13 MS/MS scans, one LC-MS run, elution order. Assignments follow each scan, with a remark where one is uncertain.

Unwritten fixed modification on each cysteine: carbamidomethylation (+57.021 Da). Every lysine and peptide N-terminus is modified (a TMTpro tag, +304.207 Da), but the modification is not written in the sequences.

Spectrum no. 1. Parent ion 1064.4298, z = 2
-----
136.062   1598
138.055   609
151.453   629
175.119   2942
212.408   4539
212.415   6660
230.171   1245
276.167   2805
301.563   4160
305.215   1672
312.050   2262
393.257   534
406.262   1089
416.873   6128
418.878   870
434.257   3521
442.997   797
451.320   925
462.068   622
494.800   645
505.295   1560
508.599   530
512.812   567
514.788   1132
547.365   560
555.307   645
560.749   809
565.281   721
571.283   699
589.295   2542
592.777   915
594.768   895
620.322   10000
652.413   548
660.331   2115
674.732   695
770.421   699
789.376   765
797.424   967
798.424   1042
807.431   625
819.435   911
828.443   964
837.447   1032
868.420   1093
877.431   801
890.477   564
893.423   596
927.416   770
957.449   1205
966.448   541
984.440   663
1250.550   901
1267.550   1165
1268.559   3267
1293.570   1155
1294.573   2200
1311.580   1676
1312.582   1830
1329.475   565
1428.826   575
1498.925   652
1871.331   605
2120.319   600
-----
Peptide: EADPGET(ph)S(ph)SEAPSETR picked at isotope +1 0.35 / EADPGET(ph)SS(ph)EAPSETR picked at isotope +1 0.30 / EADPGETS(ph)S(ph)EAPSETR picked at isotope +1 0.25
Measured neutral mass: 2126.845 Da (M+1 peak)
Identified fragments, taking the likeliest candidate:
175.119	y1+
276.167	y2+
305.215	intact tag
406.262	a1+
434.257	b1+
505.295	b2+
571.283	y5-H2O+
589.295	y5+
620.322	b3+
660.331	y6+
789.376	y7+

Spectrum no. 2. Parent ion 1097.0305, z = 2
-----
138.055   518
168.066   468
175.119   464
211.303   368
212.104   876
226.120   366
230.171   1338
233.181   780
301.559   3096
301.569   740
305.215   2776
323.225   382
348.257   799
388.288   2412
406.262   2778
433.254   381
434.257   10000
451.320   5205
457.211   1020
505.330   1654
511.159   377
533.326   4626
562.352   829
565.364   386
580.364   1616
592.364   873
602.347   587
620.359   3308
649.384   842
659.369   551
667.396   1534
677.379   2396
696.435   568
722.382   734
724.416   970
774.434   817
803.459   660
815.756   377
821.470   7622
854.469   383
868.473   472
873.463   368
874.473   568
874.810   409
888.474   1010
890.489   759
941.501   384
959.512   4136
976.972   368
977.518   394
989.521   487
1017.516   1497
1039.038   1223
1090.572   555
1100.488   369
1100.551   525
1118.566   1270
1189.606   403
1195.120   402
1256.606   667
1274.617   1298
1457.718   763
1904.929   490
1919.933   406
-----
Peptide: EVSGPNETSS(ph)PGSEK 0.98
Bond coverage: 13 of 14
Protein match: SRC kinase signaling inhibitor 1 (Srcin1, Q9QWI6)
Residues: 1213-1227
Measured neutral mass: 2192.046 Da
Identified fragments:
212.104	int(PN)
305.215	intact tag
406.262	a1+
434.257	b1+
451.320	y1+
505.330	a2+
533.326	b2+
562.352	y2-H2O+
580.364	y2+
592.364	a3+
602.347	b3-H2O+
620.359	b3+
649.384	y3-H2O+
659.369	b4-H2O+
667.396	y3+
677.379	b4+
724.416	y4+
774.434	b5+
803.459	y5-H2O+
821.470	y5+
888.474	b6+
890.489	y6-H3PO4+
977.518	y7-H3PO4+
989.521	a7+
1017.516	b7+
1090.572	a8+
1100.551	b8-H2O+
1118.566	b8+
1274.617	b10-H3PO4+

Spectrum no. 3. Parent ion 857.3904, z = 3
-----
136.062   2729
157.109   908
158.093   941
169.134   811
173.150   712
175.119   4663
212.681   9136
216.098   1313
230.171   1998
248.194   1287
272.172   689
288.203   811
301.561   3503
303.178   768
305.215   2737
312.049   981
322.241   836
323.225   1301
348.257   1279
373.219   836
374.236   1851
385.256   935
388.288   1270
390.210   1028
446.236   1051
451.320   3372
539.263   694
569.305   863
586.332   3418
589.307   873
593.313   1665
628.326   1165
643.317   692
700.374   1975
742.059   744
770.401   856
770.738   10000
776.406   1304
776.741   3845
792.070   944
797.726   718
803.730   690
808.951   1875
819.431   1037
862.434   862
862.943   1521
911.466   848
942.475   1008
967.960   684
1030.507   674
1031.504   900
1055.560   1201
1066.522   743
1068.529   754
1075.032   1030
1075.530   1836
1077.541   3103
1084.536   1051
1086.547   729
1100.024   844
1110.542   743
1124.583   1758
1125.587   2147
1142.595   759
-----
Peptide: S(ph)M(ox)ESLRQDS(ph)LNQNPVSQR picked at isotope +1 0.60 / S(ph)M(ox)ES(ph)LRQDSLNQNPVSQR picked at isotope +1 0.30
Protein match: Glutamate receptor ionotropic, NMDA 2A (Grin2a, P35436)
Residues: 1017-1034
Measured neutral mass: 2569.149 Da (M+1 peak)
Identified fragments, taking the likeliest candidate:
157.109	y1-H2O+
158.093	y1-NH3+
175.119	y1+
303.178	y2+
305.215	intact tag
390.210	y3+
569.305	y5-NH3+
586.332	y5+
700.374	y6+
942.475	y8+
1055.560	y9+
1124.583	y10-H3PO4+
1125.587	y10-H3PO4+ M+1

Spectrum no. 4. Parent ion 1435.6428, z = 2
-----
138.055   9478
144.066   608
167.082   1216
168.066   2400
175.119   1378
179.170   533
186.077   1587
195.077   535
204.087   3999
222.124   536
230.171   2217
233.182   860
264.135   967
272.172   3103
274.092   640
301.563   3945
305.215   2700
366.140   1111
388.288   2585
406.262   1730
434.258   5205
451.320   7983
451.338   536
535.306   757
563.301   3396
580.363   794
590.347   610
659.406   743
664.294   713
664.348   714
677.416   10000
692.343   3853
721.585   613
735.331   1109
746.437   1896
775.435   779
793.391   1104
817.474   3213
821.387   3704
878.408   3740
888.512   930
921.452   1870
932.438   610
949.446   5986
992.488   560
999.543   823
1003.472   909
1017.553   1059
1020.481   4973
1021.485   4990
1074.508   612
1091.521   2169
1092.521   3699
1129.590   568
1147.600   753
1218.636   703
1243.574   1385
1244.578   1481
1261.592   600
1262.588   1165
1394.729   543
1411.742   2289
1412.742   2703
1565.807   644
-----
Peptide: EEEEGAAATS(ph)PPAEEAAS(ph)PEK picked at isotope +2 0.70 / EEEEGAAAT(ph)SPPAEEAAS(ph)PEK picked at isotope +2 0.25
Protein match: Neurofilament heavy polypeptide (Nefh, P19246)
Residues: 491-511
Measured neutral mass: 2869.271 Da (M+2 peak)
Identified fragments, taking the likeliest candidate:
305.215	intact tag
406.262	a1+
434.258	b1+
451.320	y1+
535.306	a2+
563.301	b2+
580.363	y2+
659.406	y3-H2O+
664.348	a3+
677.416	y3+
692.343	b3+
746.437	y4-H3PO4+
793.391	a4+
817.474	y5-H3PO4+
821.387	b4+
878.408	b5+
888.512	y6-H3PO4+
921.452	a6+
949.446	b6+
992.488	a7+
1017.553	y7-H3PO4+
1020.481	b7+
1021.485	b7+ M+1
1091.521	b8+
1092.521	b8+ M+1
1244.578	y8+
1261.592	b10-H3PO4+
1262.588	b10-H3PO4+ M+1
1411.742	y11-H3PO4+
1412.742	y11-H3PO4+ M+1

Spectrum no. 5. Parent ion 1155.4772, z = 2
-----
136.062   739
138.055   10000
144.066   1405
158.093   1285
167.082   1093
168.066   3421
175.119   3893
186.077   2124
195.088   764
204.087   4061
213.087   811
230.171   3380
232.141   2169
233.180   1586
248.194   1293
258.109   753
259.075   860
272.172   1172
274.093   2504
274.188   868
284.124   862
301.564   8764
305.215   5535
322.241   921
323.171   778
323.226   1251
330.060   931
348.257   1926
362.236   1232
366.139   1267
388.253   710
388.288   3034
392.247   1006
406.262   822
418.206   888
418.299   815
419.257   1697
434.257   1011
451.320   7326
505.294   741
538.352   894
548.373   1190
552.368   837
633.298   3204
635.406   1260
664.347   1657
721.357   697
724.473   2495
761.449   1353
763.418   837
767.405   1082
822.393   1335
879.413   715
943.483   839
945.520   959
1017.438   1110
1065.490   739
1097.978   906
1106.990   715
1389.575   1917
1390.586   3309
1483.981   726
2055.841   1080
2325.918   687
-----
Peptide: NSNSDGWES(ph)WEGASGEGR picked at isotope +1 0.95
Bond coverage: 8 of 17
Protein match: ADP-ribosylation factor GTPase-activating protein 1 (Arfgap1, Q9EPJ9)
Residues: 376-393
Measured neutral mass: 2308.940 Da (M+1 peak)
Identified fragments:
158.093	y1-NH3+
175.119	y1+
232.141	y2+
305.215	intact tag
418.206	y4+
419.257	b1+
633.298	y7+
822.393	b5+
879.413	b6+
1017.438	y10-H3PO4+
1065.490	b7+
1389.575	y13-H3PO4+
1390.586	y13-H3PO4+ M+1

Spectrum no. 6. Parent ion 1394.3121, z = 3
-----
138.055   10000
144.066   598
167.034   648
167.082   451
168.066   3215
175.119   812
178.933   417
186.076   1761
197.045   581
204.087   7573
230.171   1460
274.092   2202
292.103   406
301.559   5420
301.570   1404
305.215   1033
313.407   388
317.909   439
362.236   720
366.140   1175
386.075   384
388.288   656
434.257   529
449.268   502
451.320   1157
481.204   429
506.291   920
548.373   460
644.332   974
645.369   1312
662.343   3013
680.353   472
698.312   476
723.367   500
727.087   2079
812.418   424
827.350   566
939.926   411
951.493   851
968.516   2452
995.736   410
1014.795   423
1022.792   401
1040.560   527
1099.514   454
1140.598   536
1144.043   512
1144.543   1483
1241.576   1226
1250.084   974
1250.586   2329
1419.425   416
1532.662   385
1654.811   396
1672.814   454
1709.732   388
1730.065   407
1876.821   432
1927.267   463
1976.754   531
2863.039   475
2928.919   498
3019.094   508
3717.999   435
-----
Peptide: GSGSS(ph)PQLANNPADPDREAEEESASASTAPPEGTQLAR picked at isotope +2 0.75 / GSGS(ph)SPQLANNPADPDREAEEESASASTAPPEGTQLAR picked at isotope +2 0.10
Protein match: Msx2-interacting protein (Spen, Q62504)
Residues: 2138-2175
Measured neutral mass: 4179.914 Da (M+2 peak)
Identified fragments, taking the likeliest candidate:
175.119	y1+
305.215	intact tag
362.236	b1+
449.268	b2+
506.291	b3+
645.369	y6+
662.343	b5-H3PO4+
698.312	int(PDREAE)
951.493	y9-NH3+
968.516	y9+
1140.598	y11+
1144.043	y22++
1144.543	y22++ M+1
1241.576	y24-NH3++
1250.084	y24++
1250.586	y24++ M+1
1654.811	y17-H2O+
1672.814	y17+

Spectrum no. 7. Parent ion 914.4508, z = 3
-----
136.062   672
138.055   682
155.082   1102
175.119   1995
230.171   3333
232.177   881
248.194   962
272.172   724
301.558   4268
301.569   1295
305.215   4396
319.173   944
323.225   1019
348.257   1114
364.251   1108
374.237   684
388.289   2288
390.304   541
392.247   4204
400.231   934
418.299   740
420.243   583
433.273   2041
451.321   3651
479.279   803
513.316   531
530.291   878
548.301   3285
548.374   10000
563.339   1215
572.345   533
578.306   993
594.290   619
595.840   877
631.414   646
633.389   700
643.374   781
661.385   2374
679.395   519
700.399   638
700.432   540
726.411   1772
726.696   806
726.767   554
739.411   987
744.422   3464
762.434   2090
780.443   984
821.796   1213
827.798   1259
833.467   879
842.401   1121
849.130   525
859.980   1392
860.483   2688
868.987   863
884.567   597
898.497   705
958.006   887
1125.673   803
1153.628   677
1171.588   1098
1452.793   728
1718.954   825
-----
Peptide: SSSLTPGLGGPDS(ph)M(ox)APRT(ph)PK picked at isotope +1 0.40 / SSSLT(ph)PGLGGPDSM(ox)APRT(ph)PK picked at isotope +1 0.35 / SSS(ph)LTPGLGGPDSM(ox)APRT(ph)PK picked at isotope +1 0.10
Protein match: Protein shisa-7 (Shisa7, Q8C3Q5)
Residues: 248-267
Measured neutral mass: 2740.331 Da (M+1 peak)
Identified fragments, taking the likeliest candidate:
305.215	intact tag
364.251	a1+
392.247	b1+
451.321	y1+
479.279	b2+
548.301	b3-H2O+
548.374	y2+
631.414	y3-H3PO4+
661.385	b4-H2O+
679.395	b4+
762.434	b5-H2O+
780.443	b5+
884.567	y5-H3PO4+

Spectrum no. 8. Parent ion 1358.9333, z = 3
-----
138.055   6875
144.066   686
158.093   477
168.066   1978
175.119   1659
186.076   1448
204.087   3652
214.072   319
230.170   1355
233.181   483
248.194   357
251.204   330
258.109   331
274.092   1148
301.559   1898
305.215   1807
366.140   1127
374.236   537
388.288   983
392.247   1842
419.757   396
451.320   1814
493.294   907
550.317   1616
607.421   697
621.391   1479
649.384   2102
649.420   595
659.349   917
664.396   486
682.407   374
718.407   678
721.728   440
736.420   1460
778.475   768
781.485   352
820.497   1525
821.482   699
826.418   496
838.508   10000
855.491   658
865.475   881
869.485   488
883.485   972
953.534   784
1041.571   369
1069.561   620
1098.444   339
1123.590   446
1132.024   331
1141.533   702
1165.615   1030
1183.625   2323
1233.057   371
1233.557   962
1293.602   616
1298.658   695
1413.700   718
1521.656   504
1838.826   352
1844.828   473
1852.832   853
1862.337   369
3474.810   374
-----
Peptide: STGVSFWTQDS(ph)DENEQERQS(ph)DTEDGSSKR picked at isotope +1 0.60 / STGVSFWTQDS(ph)DEN(deam)EQERQS(ph)DTEDGSSKR 0.15 / STGVSFWTQDS(ph)DENEQ(deam)ERQS(ph)DTEDGSSKR 0.05
Protein match: Protein phosphatase 1 regulatory subunit 12A (Ppp1r12a, Q9DBR7)
Residues: 851-879
Measured neutral mass: 4073.778 Da (M+1 peak)
Identified fragments, taking the likeliest candidate:
158.093	y1-NH3+
175.119	y1+
258.109	int(EQ)
305.215	intact tag
392.247	b1+
419.757	y5++
493.294	b2+
550.317	b3+
607.421	y2+
621.391	a4+
649.384	b4+
664.396	int(GSSK)
718.407	b5-H2O+
736.420	b5+
781.485	y4+
820.497	y5-H2O+
821.482	y5-NH3+
826.418	y12-H3PO4++
838.508	y5+
855.491	a6+
865.475	b6-H2O+
883.485	b6+
953.534	y6+
1041.571	a7+
1069.561	b7+
1165.615	y8-H2O+
1183.625	y8+
1413.700	b10+

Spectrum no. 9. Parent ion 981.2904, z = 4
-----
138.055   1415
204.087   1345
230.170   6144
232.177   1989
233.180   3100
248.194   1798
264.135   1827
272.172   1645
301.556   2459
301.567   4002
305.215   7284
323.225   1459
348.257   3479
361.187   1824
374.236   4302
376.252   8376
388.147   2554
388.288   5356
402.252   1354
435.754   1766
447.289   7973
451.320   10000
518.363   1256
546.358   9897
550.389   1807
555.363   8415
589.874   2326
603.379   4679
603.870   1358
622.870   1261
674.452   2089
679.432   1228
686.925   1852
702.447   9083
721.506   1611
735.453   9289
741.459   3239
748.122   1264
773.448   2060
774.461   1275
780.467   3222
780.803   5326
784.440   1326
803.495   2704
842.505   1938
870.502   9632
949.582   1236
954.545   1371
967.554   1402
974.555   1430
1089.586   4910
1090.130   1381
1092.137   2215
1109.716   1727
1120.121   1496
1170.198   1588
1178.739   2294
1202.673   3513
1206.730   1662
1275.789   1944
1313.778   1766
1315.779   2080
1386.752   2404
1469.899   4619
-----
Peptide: AAVGVTGNDITT(ph)PPNKEPPPS(ph)PEKK picked at isotope +1 0.80 / AAVGVTGNDIT(ph)TPPNKEPPPS(ph)PEKK picked at isotope +1 0.10
Protein match: Microtubule-associated protein 4 (Map4, P27546)
Residues: 647-671
Measured neutral mass: 3921.132 Da (M+1 peak)
Identified fragments, taking the likeliest candidate:
305.215	intact tag
348.257	a1+
376.252	b1+
388.147	int(TGND)
447.289	b2+
451.320	y1+
518.363	a3+
546.358	b3+
555.363	y4++
589.874	y5-H3PO4++
603.379	b4+
674.452	a5+
686.925	y7-H3PO4++
702.447	b5+
735.453	y8-H3PO4++
741.459	int(PPNK)
773.448	int(PNKE)
784.440	y8++
803.495	b6+
842.505	b7-H2O+
870.502	int(PPNKE)
967.554	int(PPNKEP)
974.555	b8+
1089.586	b9+
1109.716	y4+
1170.198	y13-H3PO4++
1178.739	y5-H3PO4+
1202.673	b10+
1275.789	y6-H3PO4+
1386.752	b12-H3PO4+
1469.899	y8-H3PO4+

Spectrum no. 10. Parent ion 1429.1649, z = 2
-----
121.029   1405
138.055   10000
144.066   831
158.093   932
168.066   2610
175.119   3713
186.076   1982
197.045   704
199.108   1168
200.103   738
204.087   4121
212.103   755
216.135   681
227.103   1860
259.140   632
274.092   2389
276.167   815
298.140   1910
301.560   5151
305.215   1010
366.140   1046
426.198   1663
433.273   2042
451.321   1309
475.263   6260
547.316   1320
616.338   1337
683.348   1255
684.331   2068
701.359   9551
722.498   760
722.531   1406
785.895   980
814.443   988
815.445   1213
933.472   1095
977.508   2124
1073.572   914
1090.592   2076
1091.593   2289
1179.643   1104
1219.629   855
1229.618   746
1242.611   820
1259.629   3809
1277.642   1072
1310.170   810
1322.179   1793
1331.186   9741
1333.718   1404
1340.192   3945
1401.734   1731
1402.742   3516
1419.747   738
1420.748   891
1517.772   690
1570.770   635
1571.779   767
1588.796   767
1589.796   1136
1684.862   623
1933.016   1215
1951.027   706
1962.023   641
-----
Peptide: QNS(ph)ATERADS(ph)IEIYIPEAQTR picked at isotope +1 0.80 / QNSAT(ph)ERADS(ph)IEIYIPEAQTR picked at isotope +1 0.15
Protein match: Disks large-associated protein 2 (Dlgap2, Q8BJ42)
Residues: 1038-1058
Measured neutral mass: 2856.315 Da (M+1 peak)
Identified fragments, taking the likeliest candidate:
158.093	y1-NH3+
175.119	y1+
259.140	y2-NH3+
276.167	y2+
298.140	int(PEA)
305.215	intact tag
426.198	int(PEAQ)
433.273	b1+
475.263	y4+
547.316	b2+
616.338	b3-H3PO4+
683.348	y6-H2O+
684.331	y6-NH3+
701.359	y6+
814.443	y7+
815.445	y7+ M+1
977.508	y8+
1073.572	b7-H3PO4+
1090.592	y9+
1091.593	y9+ M+1
1219.629	y10+
1259.629	b9-H3PO4+
1401.734	y12-H3PO4+
1402.742	y12-H3PO4+ M+1

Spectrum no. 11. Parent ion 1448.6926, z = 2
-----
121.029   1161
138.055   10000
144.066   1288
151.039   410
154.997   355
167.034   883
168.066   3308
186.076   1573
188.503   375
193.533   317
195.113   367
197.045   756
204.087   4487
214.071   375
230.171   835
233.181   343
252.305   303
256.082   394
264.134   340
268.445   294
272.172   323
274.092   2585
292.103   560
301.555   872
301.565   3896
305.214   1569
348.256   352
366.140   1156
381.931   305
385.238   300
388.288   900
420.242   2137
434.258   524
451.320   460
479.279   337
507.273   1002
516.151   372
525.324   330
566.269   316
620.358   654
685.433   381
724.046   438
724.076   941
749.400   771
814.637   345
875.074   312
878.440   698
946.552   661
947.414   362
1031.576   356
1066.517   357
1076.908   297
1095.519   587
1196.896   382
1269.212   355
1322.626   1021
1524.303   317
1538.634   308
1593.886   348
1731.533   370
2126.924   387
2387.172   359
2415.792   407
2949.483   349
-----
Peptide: DSLEETDIDIATEDKS(ph)PIDT picked at isotope +1 0.60
Measured neutral mass: 2895.371 Da (M+1 peak)
Identified fragments:
305.214	intact tag
420.242	b1+
479.279	a2+
507.273	b2+
620.358	b3+
749.400	b4+
878.440	b5+
946.552	y6-H3PO4+
1322.626	b9+

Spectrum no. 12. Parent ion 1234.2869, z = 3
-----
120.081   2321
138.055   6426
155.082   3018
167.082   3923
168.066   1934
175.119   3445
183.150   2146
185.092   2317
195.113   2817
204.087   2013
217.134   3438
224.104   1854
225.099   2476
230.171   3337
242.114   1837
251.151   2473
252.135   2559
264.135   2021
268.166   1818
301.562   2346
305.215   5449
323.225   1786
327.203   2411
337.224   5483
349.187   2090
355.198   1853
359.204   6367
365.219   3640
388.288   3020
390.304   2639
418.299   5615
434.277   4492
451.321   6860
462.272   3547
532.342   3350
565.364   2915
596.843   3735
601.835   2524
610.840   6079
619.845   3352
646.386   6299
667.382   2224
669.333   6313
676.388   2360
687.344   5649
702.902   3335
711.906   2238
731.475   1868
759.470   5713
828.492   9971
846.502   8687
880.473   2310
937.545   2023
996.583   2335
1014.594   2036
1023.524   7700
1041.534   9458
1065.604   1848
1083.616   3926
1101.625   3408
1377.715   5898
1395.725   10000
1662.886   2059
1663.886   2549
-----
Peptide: LNNLSPASHLASS(ph)S(ph)PPPGLPSGLPSGLPSGSPSR picked at isotope +1 0.35 / LNNLSPASHLAS(ph)SS(ph)PPPGLPSGLPSGLPSGSPSR picked at isotope +1 0.30 / LNNLSPAS(ph)HLASSS(ph)PPPGLPSGLPSGLPSGSPSR picked at isotope +1 0.10 / LNNLSPASHLAS(ph)S(ph)SPPPGLPSGLPSGLPSGSPSR picked at isotope +1 0.05
Protein match: SRC kinase signaling inhibitor 1 (Srcin1, Q9QWI6)
Residues: 362-395
Measured neutral mass: 3699.839 Da (M+1 peak)
Identified fragments, taking the likeliest candidate:
155.082	int(PG)
167.082	int(SP-H2O)
175.119	y1+
185.092	int(SP)
195.113	int(PP)
224.104	int(PSG-H2O)
225.099	int(SH)
242.114	int(PSG)
251.151	int(HL)
252.135	y5++
268.166	int(PGL)
305.215	intact tag
349.187	int(PPPG)
355.198	int(GLPS)
359.204	y3+
365.219	int(PPGL)
390.304	a1+
418.299	b1+
462.272	int(PPPGL)
532.342	b2+
610.840	b9-H2O++
619.845	b9++
646.386	b3+
667.382	b10-H2O++
669.333	y7-H2O+
676.388	b10++
687.344	y7+
702.902	b11-H2O++
711.906	b11++
731.475	a4+
759.470	b4+
828.492	b5-H2O+
846.502	b5+
880.473	y19++
996.583	b7-H2O+
1014.594	b7+
1023.524	y11-H2O+
1041.534	y11+
1083.616	b8-H2O+
1101.625	b8+
1377.715	y15-H2O+
1395.725	y15+
1662.886	y18+
1663.886	y18+ M+1

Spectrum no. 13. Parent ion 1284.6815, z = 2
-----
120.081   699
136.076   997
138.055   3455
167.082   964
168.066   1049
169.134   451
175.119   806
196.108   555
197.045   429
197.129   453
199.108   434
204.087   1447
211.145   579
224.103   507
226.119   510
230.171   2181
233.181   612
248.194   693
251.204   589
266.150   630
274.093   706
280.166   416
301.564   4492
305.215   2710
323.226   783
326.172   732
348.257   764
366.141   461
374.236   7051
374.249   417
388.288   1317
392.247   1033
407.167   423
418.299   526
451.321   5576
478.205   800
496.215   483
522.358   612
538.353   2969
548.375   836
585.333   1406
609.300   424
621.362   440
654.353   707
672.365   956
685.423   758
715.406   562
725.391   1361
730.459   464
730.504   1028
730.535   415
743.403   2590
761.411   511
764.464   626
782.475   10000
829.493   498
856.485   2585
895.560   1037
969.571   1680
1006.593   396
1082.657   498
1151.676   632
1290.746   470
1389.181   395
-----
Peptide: S(ph)PNSAILLS(ph)PVEIPFSK picked at isotope +1 0.95
Bond coverage: 5 of 16
Protein match: Syntabulin (Sybu, Q8BHS8)
Residues: 549-565
Measured neutral mass: 2567.348 Da (M+1 peak)
Identified fragments:
120.081	imm. F
305.215	intact tag
326.172	int(PVE)
451.321	y1+
538.353	y2+
585.333	b3-H3PO4+
672.365	b4-H3PO4+
685.423	y3+
743.403	b5-H3PO4+
764.464	y4-H2O+
782.475	y4+
856.485	b6-H3PO4+
895.560	y5+
969.571	b7-H3PO4+
1006.593	y6-H2O+
1082.657	b8-H3PO4+

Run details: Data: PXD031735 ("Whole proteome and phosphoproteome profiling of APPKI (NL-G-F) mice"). The sample material stems from Mus musculus. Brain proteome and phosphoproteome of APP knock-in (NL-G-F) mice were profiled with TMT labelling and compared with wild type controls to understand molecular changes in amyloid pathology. Brains lysed, digested, labeled with 16 TMT tags and pooled; basic pH RP fractionation, 95% phosphopeptide enrichment and 5% whole proteome; nano-LC 2.5 h (proteome) or 4 h (phospho) gradient on Q Exactive HF. Experimental condition: material: brain. The peptides come from proteins digested with trypsin. Tandem mass spectra were obtained on Q Exactive HF by means of HCD fragmentation.